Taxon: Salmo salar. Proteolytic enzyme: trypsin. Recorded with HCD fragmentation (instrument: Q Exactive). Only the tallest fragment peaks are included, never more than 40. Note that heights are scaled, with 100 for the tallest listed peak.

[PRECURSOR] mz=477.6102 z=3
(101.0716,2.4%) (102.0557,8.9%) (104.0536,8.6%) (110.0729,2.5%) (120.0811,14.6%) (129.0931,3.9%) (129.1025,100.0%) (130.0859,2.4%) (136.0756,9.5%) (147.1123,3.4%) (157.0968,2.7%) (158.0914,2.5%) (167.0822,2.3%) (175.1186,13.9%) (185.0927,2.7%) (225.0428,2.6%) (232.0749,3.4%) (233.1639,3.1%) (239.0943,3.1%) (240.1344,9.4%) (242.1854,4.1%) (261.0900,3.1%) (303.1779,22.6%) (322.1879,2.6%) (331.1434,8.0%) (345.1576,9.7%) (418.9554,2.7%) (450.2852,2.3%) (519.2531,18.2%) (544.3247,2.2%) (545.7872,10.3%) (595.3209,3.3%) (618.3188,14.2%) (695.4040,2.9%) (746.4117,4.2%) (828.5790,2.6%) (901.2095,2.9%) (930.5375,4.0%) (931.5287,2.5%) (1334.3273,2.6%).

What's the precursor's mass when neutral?
Take the m/z, subtract 1.00728, multiply what remains by 3, and you get 1429.809 Da.

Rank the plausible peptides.
LKVC(cam)ALKVTDGAR, probability 0.99

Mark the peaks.
175.12 y1 | 303.18 y3 | 519.25 y5 | 618.32 y6 | 746.41 y7 | 930.54 y9 | 545.79 y10++ | 595.32 y11++ | 242.19 b2 | 158.09 y1-NH3 | 331.14 VC(cam)A internal | 345.16 C(cam)AL internal

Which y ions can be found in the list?
y1, y3, y5, y6, y7, y9, y10 and y11.